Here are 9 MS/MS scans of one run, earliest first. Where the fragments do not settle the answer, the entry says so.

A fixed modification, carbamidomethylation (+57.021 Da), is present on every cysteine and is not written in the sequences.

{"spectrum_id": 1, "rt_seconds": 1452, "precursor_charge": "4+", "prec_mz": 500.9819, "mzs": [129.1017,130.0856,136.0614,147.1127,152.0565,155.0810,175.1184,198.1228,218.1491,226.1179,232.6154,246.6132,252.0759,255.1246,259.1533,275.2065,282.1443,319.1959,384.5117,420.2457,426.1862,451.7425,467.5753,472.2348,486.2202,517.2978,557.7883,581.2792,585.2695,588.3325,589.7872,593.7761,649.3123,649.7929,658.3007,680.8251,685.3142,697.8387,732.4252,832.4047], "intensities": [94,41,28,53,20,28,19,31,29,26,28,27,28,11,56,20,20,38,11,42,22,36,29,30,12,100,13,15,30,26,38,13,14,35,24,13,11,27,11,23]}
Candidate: KSHSS(+79.97)PSLHQDEAPTTAK - about even; alternatively KS(+79.97)HSSPSLHQDEAPTTAK - less likely; alternatively KSHS(+79.97)SPSLHQDEAPTTAK - less likely
Positional isomers that this scan does not fully resolve.
Peak labels, assuming the first:
| m/z | ion |
|---|---|
| 129.1017 | y1-H2O |
| 130.0856 | y1-NH3 |
| 147.1127 | y1 |
| 198.1228 | b2-H2O |
| 218.1491 | y2 |
| 255.1246 | b5-H3PO4^2 |
| 259.1533 | y5^2 |
| 319.1959 | y3 |
| 420.2457 | y4 |
| 472.2348 | b9-H3PO4^2 |
| 517.2978 | y5 |
| 585.2695 | b10^2 |
| 588.3325 | y6 |
| 593.7761 | b11-H3PO4^2 |
| 649.3123 | y12^2 |
| 658.3007 | b12-H3PO4^2 |
| 697.8387 | y13^2 |
| 832.4047 | y8 |

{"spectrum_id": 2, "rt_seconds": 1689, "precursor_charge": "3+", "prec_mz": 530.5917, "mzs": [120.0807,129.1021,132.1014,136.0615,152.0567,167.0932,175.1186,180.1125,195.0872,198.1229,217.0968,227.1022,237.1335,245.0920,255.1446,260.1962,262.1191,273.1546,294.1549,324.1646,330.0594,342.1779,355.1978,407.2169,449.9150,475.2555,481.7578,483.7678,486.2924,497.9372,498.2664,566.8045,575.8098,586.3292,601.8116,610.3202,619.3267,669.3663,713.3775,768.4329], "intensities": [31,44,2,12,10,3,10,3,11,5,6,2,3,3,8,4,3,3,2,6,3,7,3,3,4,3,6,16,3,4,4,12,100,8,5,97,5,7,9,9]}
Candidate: GSKS(+79.97)PSPRPNMPVR - more likely than not; alternatively GSKSPS(+79.97)PRPNMPVR - less likely
Positional isomers that this scan does not fully resolve.
Peak labels, assuming the first:
| m/z | ion |
|---|---|
| 175.1186 | y1 |
| 255.1446 | b3-H2O |
| 273.1546 | b3 |
| 342.1779 | b4-H3PO4 |
| 475.2555 | y8-NH3^2 |
| 483.7678 | y8^2 |
| 497.9372 | precursor-H3PO4^3 |
| 566.8045 | y10-H2O^2 |
| 575.8098 | y10^2 |
| 610.3202 | y11-H3PO4^2 |
| 713.3775 | y6 |

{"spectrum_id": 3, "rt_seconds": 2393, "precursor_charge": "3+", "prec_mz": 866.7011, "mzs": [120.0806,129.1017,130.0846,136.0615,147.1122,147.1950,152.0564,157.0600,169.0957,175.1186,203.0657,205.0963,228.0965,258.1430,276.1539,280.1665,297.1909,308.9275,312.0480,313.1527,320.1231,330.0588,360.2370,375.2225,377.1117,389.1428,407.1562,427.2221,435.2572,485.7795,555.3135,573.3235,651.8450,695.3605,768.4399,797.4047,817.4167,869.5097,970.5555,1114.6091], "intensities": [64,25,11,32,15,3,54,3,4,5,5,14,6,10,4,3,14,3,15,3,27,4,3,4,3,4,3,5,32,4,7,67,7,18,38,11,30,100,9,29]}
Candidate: FGDSSDS(+79.97)DNGFSSTGSTPAKPTVEK - about even; alternatively FGDSS(+79.97)DSDNGFSSTGSTPAKPTVEK - less likely; alternatively FGDS(+79.97)SDSDNGFSSTGSTPAKPTVEK - less likely
Positional isomers that this scan does not fully resolve.
Peak labels, assuming the first:
| m/z | ion |
|---|---|
| 120.0806 | F immonium |
| 129.1017 | y1-H2O |
| 130.0846 | y1-NH3 |
| 147.1122 | y1 |
| 169.0957 | int PA |
| 203.0657 | int DS |
| 205.0963 | b2 |
| 258.1430 | y2-H2O |
| 276.1539 | y2 |
| 297.1909 | int PAK |
| 320.1231 | b3 |
| 375.2225 | y3 |
| 389.1428 | b4-H2O |
| 407.1562 | b4 |
| 435.2572 | y8^2 |
| 485.7795 | y9^2 |
| 555.3135 | y5-H2O |
| 573.3235 | y5 |
| 651.8450 | y13^2 |
| 695.3605 | y14^2 |
| 797.4047 | y16^2 |
| 869.5097 | y8 |
| 970.5555 | y9 |
| 1114.6091 | y11 |

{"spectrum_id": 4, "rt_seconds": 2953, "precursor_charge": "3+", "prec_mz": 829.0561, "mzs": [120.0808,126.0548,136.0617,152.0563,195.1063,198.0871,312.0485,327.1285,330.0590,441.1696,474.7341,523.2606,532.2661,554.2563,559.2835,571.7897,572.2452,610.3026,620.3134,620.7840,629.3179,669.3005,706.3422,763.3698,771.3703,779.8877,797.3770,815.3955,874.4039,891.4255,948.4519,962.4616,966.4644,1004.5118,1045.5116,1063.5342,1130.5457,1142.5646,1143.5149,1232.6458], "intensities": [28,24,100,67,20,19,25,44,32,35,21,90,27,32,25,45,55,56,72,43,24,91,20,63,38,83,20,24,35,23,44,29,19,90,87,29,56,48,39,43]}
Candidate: IPMTPTSSFVSPPPPTAS(+79.97)PHSNR - more likely than not; alternatively IPMTPTSSFVSPPPPT(+79.97)ASPHSNR - less likely
Positional isomers that this scan does not fully resolve.
Peak labels, assuming the first:
| m/z | ion |
|---|---|
| 120.0808 | F immonium |
| 474.7341 | y9-H3PO4^2 |
| 523.2606 | y10-H3PO4^2 |
| 571.7897 | y11-H3PO4^2 |
| 572.2452 | y10^2 |
| 610.3026 | y5 |
| 620.3134 | y12-H3PO4^2 |
| 620.7840 | y11^2 |
| 669.3005 | y12^2 |
| 797.3770 | b8-H2O |
| 815.3955 | b8 |
| 948.4519 | y9-H3PO4 |
| 962.4616 | b9 |
| 1045.5116 | y10-H3PO4 |
| 1130.5457 | b11-H2O |
| 1142.5646 | y11-H3PO4 |

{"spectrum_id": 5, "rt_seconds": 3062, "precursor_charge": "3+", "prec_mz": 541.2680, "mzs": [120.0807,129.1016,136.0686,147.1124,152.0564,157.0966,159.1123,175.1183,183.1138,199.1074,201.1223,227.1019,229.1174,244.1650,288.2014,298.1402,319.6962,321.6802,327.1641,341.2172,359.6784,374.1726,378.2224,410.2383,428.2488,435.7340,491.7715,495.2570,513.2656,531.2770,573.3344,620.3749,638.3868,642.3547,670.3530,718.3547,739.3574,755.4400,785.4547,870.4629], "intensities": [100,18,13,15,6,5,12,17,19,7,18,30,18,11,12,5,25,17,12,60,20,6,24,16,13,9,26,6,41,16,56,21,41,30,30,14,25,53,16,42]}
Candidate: SKES(+79.97)VPEFPLSPPK - more likely than not; alternatively S(+79.97)KESVPEFPLSPPK - less likely
Positional isomers that this scan does not fully resolve.
Peak labels, assuming the first:
| m/z | ion |
|---|---|
| 120.0807 | F immonium |
| 129.1016 | y1-H2O |
| 147.1124 | y1 |
| 183.1138 | int LS-H2O |
| 199.1074 | b2-NH3 |
| 201.1223 | int LS |
| 227.1019 | int PE |
| 244.1650 | y2 |
| 319.6962 | y6^2 |
| 327.1641 | b3-H2O |
| 341.2172 | y3 |
| 374.1726 | int PEF |
| 410.2383 | y4-H2O |
| 428.2488 | y4 |
| 513.2656 | b5-H3PO4 |
| 620.3749 | y6-H2O |
| 638.3868 | y6 |
| 739.3574 | b7-H3PO4 |
| 785.4547 | y7 |

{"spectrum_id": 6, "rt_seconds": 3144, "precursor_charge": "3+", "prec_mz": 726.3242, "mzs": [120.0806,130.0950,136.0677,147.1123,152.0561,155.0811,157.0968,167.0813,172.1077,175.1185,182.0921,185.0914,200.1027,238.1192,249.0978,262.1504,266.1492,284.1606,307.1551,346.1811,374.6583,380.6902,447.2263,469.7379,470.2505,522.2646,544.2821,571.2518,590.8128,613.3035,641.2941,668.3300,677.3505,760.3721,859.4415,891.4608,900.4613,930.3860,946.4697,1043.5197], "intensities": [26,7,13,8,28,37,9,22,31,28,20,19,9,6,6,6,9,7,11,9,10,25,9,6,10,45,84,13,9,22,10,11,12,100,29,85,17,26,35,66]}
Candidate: QAPFRS(+79.97)PTAPSVFS(+79.97)PTGNR - highly likely; alternatively QAPFRSPT(+79.97)APSVFS(+79.97)PTGNR - less likely
Positional isomers that this scan does not fully resolve.
Formula: C89H139N27O33P2; Bond coverage: 6 of 18
Peak labels, assuming the first:
| m/z | ion |
|---|---|
| 120.0806 | F immonium |
| 157.0968 | int PS-CO |
| 167.0813 | int PS-H2O |
| 172.1077 | a2 |
| 175.1185 | y1 |
| 182.0921 | b2-H2O |
| 185.0914 | int PS |
| 200.1027 | b2 |
| 266.1492 | int PSV-H2O |
| 284.1606 | int PSV |
| 307.1551 | y6-H3PO4^2 |
| 346.1811 | y3 |
| 380.6902 | y7-H3PO4^2 |
| 447.2263 | y4 |
| 469.7379 | b9-H3PO4^2 |
| 522.2646 | y10-H3PO4^2 |
| 544.2821 | y5 |
| 571.2518 | y10^2 |
| 613.3035 | y6-H3PO4 |
| 760.3721 | y7-H3PO4 |
| 859.4415 | y8-H3PO4 |
| 946.4697 | y9-H3PO4 |
| 1043.5197 | y10-H3PO4 |

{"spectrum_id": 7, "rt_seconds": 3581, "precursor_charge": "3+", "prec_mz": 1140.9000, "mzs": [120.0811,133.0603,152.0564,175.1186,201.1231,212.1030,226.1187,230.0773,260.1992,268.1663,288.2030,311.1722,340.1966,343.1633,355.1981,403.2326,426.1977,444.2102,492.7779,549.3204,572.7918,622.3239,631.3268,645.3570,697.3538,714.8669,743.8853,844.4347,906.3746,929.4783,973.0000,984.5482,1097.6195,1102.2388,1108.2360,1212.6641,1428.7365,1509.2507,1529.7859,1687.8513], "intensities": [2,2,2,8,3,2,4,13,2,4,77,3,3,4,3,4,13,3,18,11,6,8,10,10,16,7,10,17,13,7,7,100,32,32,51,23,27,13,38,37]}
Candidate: EVSS(+79.97)RPSTPGLSVVSGISATSEDIPNKIEDLR - less likely; alternatively EVS(+79.97)SRPSTPGLSVVSGISATSEDIPNKIEDLR - less likely; alternatively EVSSRPST(+79.97)PGLSVVSGISATSEDIPNKIEDLR - less likely; alternatively EVSSRPS(+79.97)TPGLSVVSGISATSEDIPNKIEDLR - less likely
Positional isomers that this scan does not fully resolve.
Peak labels, assuming the first:
| m/z | ion |
|---|---|
| 175.1186 | y1 |
| 201.1231 | a2 |
| 212.1030 | int PN |
| 268.1663 | int PGL |
| 288.2030 | y2 |
| 340.1966 | int PNK |
| 343.1633 | int STPG |
| 355.1981 | int PGLS |
| 403.2326 | y3 |
| 492.7779 | y8^2 |
| 549.3204 | y9^2 |
| 645.3570 | y5 |
| 697.3538 | int PNKIED |
| 714.8669 | y12^2 |
| 844.4347 | y15^2 |
| 906.3746 | b8-H2O |
| 929.4783 | y17^2 |
| 973.0000 | y18^2 |
| 984.5482 | y8 |
| 1097.6195 | y9 |
| 1108.2360 | precursor-H3PO4^3 |
| 1212.6641 | y10 |
| 1428.7365 | y12 |
| 1529.7859 | y13 |
| 1687.8513 | y15 |

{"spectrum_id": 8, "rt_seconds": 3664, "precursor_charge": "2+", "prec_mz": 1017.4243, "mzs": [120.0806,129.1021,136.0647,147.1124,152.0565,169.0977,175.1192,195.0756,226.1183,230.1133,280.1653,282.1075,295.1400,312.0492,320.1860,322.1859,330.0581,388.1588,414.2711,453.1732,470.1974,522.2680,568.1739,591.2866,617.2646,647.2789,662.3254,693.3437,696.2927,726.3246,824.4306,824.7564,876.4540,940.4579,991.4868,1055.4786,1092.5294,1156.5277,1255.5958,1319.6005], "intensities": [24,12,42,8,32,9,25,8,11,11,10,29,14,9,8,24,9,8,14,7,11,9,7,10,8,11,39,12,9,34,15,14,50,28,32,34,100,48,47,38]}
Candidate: TQS(+79.97)GNFYTDTLGM(+15.99)AEFR - more likely than not; alternatively T(+79.97)QSGNFYTDTLGM(+15.99)AEFR - less likely
Positional isomers that this scan does not fully resolve.
Peak labels, assuming the first:
| m/z | ion |
|---|---|
| 120.0806 | F immonium |
| 175.1192 | y1 |
| 230.1133 | b2 |
| 322.1859 | y2 |
| 470.1974 | b5-H3PO4 |
| 522.2680 | y4 |
| 568.1739 | b5 |
| 617.2646 | b6-H3PO4 |
| 662.3254 | y6-CH4SO |
| 726.3246 | y6 |
| 876.4540 | y8-CH4SO |
| 940.4579 | y8 |
| 991.4868 | y9-CH4SO |
| 1055.4786 | y9 |
| 1092.5294 | y10-CH4SO |
| 1156.5277 | y10 |
| 1255.5958 | y11-CH4SO |
| 1319.6005 | y11 |

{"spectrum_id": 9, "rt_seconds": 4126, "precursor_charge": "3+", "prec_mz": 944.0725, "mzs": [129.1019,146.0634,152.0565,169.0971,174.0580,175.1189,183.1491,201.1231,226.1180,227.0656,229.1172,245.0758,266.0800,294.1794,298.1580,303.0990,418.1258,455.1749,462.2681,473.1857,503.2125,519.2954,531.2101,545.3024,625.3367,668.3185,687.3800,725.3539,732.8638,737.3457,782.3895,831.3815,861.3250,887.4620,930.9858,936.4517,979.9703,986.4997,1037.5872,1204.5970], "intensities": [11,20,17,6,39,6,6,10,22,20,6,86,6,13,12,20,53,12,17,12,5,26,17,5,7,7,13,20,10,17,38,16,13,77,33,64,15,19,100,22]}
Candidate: (+42.01)-MEDLDQSPLVS(+79.97)SSDS(+79.97)PPRPQPAFK - about even; alternatively (+42.01)-MEDLDQSPLVSS(+79.97)SDS(+79.97)PPRPQPAFK - less likely; alternatively (+42.01)-MEDLDQSPLVSSS(+79.97)DS(+79.97)PPRPQPAFK - less likely; alternatively (+42.01)-MEDLDQSPLVS(+79.97)SS(+79.97)DSPPRPQPAFK - less likely
Positional isomers that this scan does not fully resolve.
Peak labels, assuming the first:
| m/z | ion |
|---|---|
| 129.1019 | y1-H2O |
| 146.0634 | a1 |
| 169.0971 | int PA |
| 174.0580 | b1 |
| 201.1231 | int DL-CO |
| 226.1180 | int PQ |
| 227.0656 | int ED-H2O |
| 229.1172 | int DL |
| 245.0758 | int ED |
| 294.1794 | y2 |
| 303.0990 | b2 |
| 418.1258 | b3 |
| 462.2681 | y4 |
| 473.1857 | int EDLD |
| 503.2125 | a4 |
| 519.2954 | y9^2 |
| 531.2101 | b4 |
| 687.3800 | y6 |
| 831.3815 | y15-H3PO4^2 |
| 861.3250 | b7 |
| 936.4517 | y17-H3PO4^2 |
| 979.9703 | y18-H3PO4^2 |
| 1037.5872 | y9 |

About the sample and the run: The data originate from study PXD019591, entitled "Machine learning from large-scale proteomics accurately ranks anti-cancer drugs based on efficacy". The sample under study is from Homo sapiens. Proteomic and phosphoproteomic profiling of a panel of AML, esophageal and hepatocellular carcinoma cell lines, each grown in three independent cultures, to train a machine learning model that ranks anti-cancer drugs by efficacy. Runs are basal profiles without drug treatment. The digestion used trypsin. Instrument = Q Exactive Plus.